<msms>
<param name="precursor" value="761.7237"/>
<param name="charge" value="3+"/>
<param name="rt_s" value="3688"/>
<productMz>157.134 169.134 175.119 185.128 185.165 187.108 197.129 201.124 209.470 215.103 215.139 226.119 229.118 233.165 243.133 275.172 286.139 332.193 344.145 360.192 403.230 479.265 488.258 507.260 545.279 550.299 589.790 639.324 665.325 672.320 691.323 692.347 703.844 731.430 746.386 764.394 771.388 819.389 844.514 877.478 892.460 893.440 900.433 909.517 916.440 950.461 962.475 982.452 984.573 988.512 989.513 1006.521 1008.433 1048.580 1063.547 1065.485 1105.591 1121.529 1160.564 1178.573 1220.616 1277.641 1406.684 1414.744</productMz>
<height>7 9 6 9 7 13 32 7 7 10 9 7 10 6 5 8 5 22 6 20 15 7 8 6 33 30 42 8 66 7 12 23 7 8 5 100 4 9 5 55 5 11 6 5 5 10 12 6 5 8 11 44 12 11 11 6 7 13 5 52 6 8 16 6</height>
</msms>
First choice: [Delta:H(2)C(2)]-LGYFKEEGLDVEIVDFAGGAK (prob. 65%)
Ion assignments: 169.134 a2, 187.108 DV-CO internal, 197.129 b2, 201.124 y2-NH3, 215.103 DV internal, 215.139 EI-CO internal, 229.118 LD internal, 243.133 EI internal, 275.172 y3, 286.139 GLD internal, 332.193 y4, 344.145 DVE internal, 360.192 b3, 403.230 y5, 479.265 a4, 507.260 b4, 550.299 y6, 589.790 b10(2+), 639.324 b11(2+), 665.325 y7, 703.844 b12(2+), 746.386 b6-H2O, 764.394 b6, 877.478 y9, 893.440 b7, 950.461 b8, 988.512 y10-H2O, 1006.521 y10, 1063.547 b9, 1105.591 y11, 1160.564 b10-H2O, 1178.573 b10, 1220.616 y12, 1277.641 b11, 1406.684 b12

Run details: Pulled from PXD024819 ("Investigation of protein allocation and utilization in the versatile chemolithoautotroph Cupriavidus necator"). The sample analysed here came from Cupriavidus necator H16. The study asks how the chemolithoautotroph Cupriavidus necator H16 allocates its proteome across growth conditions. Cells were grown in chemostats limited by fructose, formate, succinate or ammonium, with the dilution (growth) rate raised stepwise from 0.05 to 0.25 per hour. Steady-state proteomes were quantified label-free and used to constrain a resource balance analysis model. Sample conditions: strain: H16 (DSM 428); genome: GCA_000009285.2; material: whole cells; setting: chemostat steady state; medium: minimal medium, ammonium limitation (fructose carbon source); dilution rate: 0.20 per hour. Digestion of the proteins employed trypsin. Instrument and fragmentation method: Q Exactive HF, HCD.